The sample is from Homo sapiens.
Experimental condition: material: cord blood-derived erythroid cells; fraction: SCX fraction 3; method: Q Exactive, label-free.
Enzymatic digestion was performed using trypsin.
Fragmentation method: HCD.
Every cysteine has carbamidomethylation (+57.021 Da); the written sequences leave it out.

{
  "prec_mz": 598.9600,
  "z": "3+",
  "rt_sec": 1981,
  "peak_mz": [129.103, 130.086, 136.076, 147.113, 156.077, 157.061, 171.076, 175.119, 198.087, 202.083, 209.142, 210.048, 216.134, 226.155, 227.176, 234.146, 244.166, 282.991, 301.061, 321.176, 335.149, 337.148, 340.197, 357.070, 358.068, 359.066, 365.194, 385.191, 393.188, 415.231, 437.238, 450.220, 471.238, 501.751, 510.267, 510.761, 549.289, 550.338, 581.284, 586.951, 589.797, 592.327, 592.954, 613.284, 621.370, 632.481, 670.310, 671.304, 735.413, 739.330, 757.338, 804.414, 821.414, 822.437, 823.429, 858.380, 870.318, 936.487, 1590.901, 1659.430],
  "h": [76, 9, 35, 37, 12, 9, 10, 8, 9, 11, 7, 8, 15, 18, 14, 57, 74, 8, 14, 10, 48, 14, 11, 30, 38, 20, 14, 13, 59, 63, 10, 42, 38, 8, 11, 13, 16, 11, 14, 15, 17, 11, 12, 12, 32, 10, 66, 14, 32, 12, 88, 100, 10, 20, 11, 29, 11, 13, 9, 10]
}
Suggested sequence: KPNPLANSNTSGYSESK isolated at M+1
How sure: good, 90%
Modifications: none; Explained intensity: 45%; Bond coverage: 13 of 16; Source protein: E3 ubiquitin-protein ligase TRIP12 (TRIP12, Q14669); Residues: 799-815; Protein's organism: Homo sapiens; Precursor neutral mass: 1793.858 Da (M+1 peak); Order not shown by the fragments: K1-P2, P4-L5, S14-E15
Labelled peaks: 757.338 (y(7)), 129.103 (y(1)-H2O), 670.310 (y(6)), 234.146 (y(2)), 450.220 (y(4)), 147.113 (y(1)), 136.076 (Imm-Y), 621.370 (b(6)), 735.413 (b(7)), 858.380 (y(8)), 822.437 (b(8)), 226.155 (b(2)), 216.134 (y(2)-H2O), 510.761 (b(10)-NH3++), 936.487 (b(9)), 739.330 (y(7)-H2O), 592.954 (p-NH3+++), 613.284 (y(5)), 510.267 (b(10)-H2O++), 340.197 (b(3)), 550.338 (b(5)), 130.086 (y(1)-NH3)